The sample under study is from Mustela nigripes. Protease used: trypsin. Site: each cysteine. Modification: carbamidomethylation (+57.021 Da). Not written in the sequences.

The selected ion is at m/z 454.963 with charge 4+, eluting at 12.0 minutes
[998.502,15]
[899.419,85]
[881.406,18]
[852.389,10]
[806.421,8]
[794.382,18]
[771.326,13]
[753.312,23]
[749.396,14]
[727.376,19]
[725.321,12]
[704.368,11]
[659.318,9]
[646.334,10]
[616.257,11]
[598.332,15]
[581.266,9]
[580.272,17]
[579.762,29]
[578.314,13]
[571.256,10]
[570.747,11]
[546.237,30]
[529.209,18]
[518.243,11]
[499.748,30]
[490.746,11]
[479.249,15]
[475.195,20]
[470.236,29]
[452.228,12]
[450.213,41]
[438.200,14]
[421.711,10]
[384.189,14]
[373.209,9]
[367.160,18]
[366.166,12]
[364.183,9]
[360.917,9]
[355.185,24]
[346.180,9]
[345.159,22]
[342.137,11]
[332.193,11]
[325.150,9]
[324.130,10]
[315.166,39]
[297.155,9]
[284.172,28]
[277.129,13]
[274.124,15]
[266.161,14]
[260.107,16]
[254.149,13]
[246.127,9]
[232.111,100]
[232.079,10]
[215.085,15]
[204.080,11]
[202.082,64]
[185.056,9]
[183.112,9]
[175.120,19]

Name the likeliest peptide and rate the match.
SNLCALCVGDEKGEHK
P(correct): 99%
Competing matches: none

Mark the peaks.
185.056: b2-NH3
202.082: b2
232.111: internal CV-CO
246.127: internal LC-CO
260.107: internal CV
266.161: y2-H2O
274.124: internal LC
284.172: y2
297.155: b3-H2O
315.166: b3
324.130: internal GEH
345.159: internal LCA
355.185: y6-H2O++
421.711: y7++
450.213: y8++
452.228: y4-H2O
470.236: y4
475.195: b4
490.746: y9-H2O++
499.748: y9++
518.243: a5
529.209: b5-NH3
546.237: b5
571.256: y10-NH3++
579.762: y10++
598.332: y5
659.318: b6
727.376: y6
881.406: y8-H2O
899.419: y8
998.502: y9

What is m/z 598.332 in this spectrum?
It is y5 at m/z 598.332: the last 5 residues (KGEHK), charge 1+.